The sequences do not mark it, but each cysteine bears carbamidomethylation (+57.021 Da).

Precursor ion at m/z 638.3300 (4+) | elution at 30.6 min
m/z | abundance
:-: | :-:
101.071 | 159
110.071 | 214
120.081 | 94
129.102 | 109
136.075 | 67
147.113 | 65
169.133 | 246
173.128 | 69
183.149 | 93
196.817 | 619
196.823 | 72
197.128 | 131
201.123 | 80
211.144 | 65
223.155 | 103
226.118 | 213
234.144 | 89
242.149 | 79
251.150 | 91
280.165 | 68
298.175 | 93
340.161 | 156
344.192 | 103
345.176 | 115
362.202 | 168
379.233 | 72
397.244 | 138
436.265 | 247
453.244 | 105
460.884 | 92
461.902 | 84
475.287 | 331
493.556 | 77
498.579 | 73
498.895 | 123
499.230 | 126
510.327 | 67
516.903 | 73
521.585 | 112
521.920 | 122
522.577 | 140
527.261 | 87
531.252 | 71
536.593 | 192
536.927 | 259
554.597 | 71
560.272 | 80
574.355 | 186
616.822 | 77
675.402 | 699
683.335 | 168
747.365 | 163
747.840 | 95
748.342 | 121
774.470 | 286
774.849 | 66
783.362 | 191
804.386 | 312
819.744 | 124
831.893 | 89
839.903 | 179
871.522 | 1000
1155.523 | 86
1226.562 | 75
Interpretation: IPQNPSPHTHQQQNAPVTVIQSK as its M+1 isotope
Assignment confidence: 85%
Also possible: something else (15%)
Modified residues: none | Monoisotopic mass: 2548.3146 Da | Explained intensity: 68% | Cleavages seen: 13 of 22 | From protein: AT-rich interactive domain-containing protein 2 (ARID2, Q68CP9) | Location: 684-706 | Order not shown by the fragments: I1-P2, Q3-N4, P5-Q12
Fragment annotation:
101.07 → Imm-Q
110.07 → Imm-H
129.10 → y1-H2O+
147.11 → y1+
169.13 → int(PV-CO)
173.13 → int(VT-CO)
183.15 → a2+
197.13 → int(PV)
201.12 → int(VT)
211.14 → b2+
226.12 → int(PQ)
234.14 → y2+
242.15 → int(IQ)
280.17 → int(PVT-H2O)
298.18 → int(PVT)
340.16 → int(PQN)
344.19 → y3-H2O+
345.18 → y3-NH3+
362.20 → y3+
397.24 → int(PVTV)
436.27 → y8++
453.24 → b4+
475.29 → y4+
498.58 → b13+++
510.33 → int(PVTVI)
536.59 → b14+++
536.93 → b14+++ isotope
560.27 → b15+++
574.36 → y5+
675.40 → y6+
683.34 → b12++
747.37 → b13++
774.47 → y7+
804.39 → b14++
839.90 → b15++
871.52 → y8+

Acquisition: Taxon: Homo sapiens. The enzyme used for digestion was trypsin. Peptides were fragmented with HCD.